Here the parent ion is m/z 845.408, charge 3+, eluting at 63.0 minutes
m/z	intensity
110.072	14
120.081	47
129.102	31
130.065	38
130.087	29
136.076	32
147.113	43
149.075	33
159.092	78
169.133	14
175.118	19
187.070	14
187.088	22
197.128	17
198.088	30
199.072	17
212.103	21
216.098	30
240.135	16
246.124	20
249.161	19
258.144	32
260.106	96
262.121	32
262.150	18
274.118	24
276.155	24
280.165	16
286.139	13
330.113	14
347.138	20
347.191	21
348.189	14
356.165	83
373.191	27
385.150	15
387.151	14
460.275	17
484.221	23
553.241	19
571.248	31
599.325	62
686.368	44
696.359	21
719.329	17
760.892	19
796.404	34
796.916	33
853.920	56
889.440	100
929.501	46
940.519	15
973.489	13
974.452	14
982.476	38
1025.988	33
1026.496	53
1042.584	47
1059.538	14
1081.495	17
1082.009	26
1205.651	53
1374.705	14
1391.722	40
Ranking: {"(-17.03)-QIMQSWADAEWYLSRPELAEK": "99%"}
Molecular formula: C115H168N28O35S
Calculated mass: 2533.1948 Da
Cleavages seen: 16 of 20
Measured neutral mass: 2533.202 Da
Assignments:
- 129.102: y1-H2O
- 130.087: y1-NH3
- 136.076: imm Y
- 147.113: y1
- 159.092: imm W
- 187.070: int. AD
- 197.128: a2
- 198.088: int. QS-H2O
- 216.098: int. QS
- 246.124: int. SW-CO
- 258.144: y2-H2O
- 260.106: int. MQ
- 274.118: int. SW
- 276.155: y2
- 347.138: int. MQS
- 347.191: y3
- 356.165: b3
- 373.191: int. IMQ
- 387.151: int. ADAE
- 460.275: y4
- 484.221: b4
- 553.241: b5-H2O
- 571.248: b5
- 686.368: y6
- 696.359: y11²⁺
- 760.892: y12²⁺
- 796.404: y13²⁺
- 853.920: y14²⁺
- 889.440: y15²⁺
- 929.501: y8
- 982.476: y16²⁺
- 1025.988: y17²⁺
- 1026.496: y17²⁺+i
- 1042.584: y9
- 1081.495: y18-NH3²⁺
- 1205.651: y10
- 1374.705: y11-NH3
- 1391.722: y11

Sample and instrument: Digest: trypsin. Spectra were acquired by HCD fragmentation; the instrument was Q Exactive.